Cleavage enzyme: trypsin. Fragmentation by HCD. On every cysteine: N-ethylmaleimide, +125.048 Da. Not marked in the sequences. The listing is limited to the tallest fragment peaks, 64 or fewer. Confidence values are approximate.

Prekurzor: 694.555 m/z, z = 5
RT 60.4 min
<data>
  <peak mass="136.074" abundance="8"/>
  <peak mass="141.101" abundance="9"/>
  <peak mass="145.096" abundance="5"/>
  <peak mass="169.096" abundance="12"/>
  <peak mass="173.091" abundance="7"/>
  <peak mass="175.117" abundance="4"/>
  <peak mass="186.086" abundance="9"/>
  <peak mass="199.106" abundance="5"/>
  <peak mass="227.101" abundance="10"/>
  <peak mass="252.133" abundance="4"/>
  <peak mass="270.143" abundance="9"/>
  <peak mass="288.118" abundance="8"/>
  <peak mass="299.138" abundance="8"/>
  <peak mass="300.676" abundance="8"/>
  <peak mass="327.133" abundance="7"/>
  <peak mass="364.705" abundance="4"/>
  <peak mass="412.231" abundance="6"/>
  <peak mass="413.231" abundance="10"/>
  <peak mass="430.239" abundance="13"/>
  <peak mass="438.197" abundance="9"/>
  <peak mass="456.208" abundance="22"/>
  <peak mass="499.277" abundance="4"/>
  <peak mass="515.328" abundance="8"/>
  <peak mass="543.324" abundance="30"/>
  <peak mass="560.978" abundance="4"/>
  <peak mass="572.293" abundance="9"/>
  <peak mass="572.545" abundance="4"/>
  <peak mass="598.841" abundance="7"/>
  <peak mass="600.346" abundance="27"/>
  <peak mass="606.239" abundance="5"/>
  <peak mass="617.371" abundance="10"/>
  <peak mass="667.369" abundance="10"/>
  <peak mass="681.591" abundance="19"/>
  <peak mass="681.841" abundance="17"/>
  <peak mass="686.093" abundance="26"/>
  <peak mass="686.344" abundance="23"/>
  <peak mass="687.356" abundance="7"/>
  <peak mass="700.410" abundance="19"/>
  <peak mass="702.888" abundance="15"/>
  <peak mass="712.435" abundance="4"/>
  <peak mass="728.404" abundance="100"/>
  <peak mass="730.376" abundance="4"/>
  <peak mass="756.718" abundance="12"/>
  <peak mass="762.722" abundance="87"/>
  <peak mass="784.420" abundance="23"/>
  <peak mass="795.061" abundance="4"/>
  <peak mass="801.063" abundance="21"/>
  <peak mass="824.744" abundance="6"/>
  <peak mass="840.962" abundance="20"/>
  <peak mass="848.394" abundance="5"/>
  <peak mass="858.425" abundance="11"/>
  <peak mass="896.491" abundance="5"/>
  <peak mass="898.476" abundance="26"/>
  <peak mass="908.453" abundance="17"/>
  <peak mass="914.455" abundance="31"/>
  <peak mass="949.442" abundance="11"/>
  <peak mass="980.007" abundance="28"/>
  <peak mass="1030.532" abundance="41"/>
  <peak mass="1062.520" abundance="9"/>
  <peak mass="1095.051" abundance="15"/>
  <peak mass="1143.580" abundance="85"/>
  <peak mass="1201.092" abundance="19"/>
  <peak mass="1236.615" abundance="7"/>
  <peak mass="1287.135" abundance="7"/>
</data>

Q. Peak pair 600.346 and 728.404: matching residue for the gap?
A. Here the gap is 128.058, a match for glutamine (Q) with its residue mass of 128.059.

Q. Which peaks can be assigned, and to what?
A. 175.12 = y1 | 712.44 = y6 | 598.84 = y10++ | 667.37 = y11++ | 702.89 = y12++ | 784.42 = y13++ | 840.96 = y14++ | 560.98 = y14+++ | 898.48 = y15++ | 980.01 = y16++ | 1030.53 = y17++ | 687.36 = y17+++ | 1095.05 = y18++ | 730.38 = y18+++ | 1143.58 = y19++ | 762.72 = y19+++ | 1201.09 = y20++ | 801.06 = y20+++ | 1287.14 = y22++ | 858.43 = y22+++ | 914.46 = y24+++ | 430.24 = b4 | 543.32 = b5 | 600.35 = b6 | 300.68 = b6++ | 728.40 = b7 | 364.71 = b7++ | 413.23 = b8++ | 896.49 = b9 | 499.28 = b10++ | 412.23 = b4-H2O | 515.33 = a5 | 700.41 = a7 | 141.10 = internal PA-CO | 145.10 = internal AT-CO | 169.10 = internal PA | 173.09 = internal AT | 186.09 = internal GQ | 199.11 = internal PE-CO | 227.10 = internal PE | 252.13 = internal PAT-H2O | 270.14 = internal PAT | 288.12 = internal TAD | 456.21 = internal PATAD | 606.24 = internal PETYD | 136.07 = immonium Y

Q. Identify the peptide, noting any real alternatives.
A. {"RSVSLGQPATADPETYDLYAHAQREPVELVR": "very strong"}

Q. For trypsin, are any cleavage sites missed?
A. The sequence shows 2: after R1 and R24.

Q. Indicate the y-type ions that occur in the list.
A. y1, y6, y10, y11, y12, y13, y14, y15, y16, y17, y18, y19, y20, y22 and y24.

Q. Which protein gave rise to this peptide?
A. BY PROTMAP: gi|472587995|gb|EMS25491.1| mitochondrial ribosomal small-subunit protein Mrp51 [Rhodosporidium toruloides NP11] gi|647401502|emb|CDR47792.1| RHTO0S15e01926g1_1 [Rhodosporidium toruloides] (FGENESH: predicted gene_7.453, A0A0K3CHU2, Rhodotorula toruloides), residues 244 to 274; number of other genes with the same peptide: 1.